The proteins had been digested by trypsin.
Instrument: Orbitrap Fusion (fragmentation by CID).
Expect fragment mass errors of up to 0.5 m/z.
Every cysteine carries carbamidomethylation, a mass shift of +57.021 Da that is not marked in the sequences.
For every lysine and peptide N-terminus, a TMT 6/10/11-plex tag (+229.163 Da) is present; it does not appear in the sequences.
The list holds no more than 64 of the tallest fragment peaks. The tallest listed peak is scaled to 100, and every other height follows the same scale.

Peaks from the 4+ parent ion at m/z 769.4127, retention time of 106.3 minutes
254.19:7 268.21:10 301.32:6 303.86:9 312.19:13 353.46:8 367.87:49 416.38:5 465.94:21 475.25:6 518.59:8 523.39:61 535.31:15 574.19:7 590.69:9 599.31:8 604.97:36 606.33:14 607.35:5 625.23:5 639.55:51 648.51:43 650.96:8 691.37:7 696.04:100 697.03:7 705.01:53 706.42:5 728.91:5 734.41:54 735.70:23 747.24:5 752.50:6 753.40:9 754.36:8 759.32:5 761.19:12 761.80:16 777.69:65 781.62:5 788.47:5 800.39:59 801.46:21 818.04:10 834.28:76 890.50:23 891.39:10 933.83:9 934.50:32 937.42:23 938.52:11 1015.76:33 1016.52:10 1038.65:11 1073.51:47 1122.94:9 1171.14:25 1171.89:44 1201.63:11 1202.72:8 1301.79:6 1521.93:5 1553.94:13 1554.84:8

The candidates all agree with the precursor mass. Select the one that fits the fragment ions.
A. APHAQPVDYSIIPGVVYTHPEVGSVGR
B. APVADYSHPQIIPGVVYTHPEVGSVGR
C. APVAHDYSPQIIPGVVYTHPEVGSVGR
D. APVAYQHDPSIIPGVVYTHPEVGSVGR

Chosen: A (APHAQPVDYSIIPGVVYTHPEVGSVGR). Matched b and y ions: 34 for A, 21 for B, 22 for C and 22 for D.

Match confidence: 99%
Annotated peaks: y16^2 = 834.28; y15^2 = 777.69; b8^2 = 523.39; y8 = 800.39; b5 = 734.41; b11^2 = 705.01; b5^2 = 367.87; y20^2 = 1073.51; b10^2 = 648.51; b9^2 = 604.97; y19^2 = 1015.76; y18^2 = 934.50; y22^2 = 1171.14; y9 = 937.42; y17^2 = 890.50; b7^2 = 465.94; y8+i = 801.46; b12^2 = 761.80; b3 = 535.31; b4 = 606.33; y9+i = 938.52; y10 = 1038.65; y11 = 1201.63; b3^2 = 268.21; b4^2 = 303.86; y21^2 = 1122.94; y12^2 = 650.96; y11+i = 1202.72; y15^3 = 518.59; y6 = 574.19; y13-H2O^2 = 691.37; y5 = 475.25; b1 = 301.32; y14^2 = 728.91; b12 = 1521.93; b4+i = 607.35; b6^2 = 416.38; a5 = 706.42